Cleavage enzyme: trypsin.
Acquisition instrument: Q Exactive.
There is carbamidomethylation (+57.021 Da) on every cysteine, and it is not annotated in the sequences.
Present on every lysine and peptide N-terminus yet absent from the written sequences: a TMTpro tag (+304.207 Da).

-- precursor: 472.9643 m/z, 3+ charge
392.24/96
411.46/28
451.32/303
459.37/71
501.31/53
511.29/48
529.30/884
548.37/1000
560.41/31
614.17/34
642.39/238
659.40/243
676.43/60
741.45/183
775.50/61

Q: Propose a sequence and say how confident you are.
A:
1. SHLVQPK - 99%

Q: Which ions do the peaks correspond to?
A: 548.37 y2; 529.30 b2; 451.32 y1; 659.40 y3-NH3; 642.39 b3; 741.45 b4; 392.24 b1; 775.50 y4; 676.43 y3; 501.31 a2; 511.29 b2-H2O

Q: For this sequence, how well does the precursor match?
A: The calculated m/z equals 472.9655; accordingly, the error equals -2.5 ppm.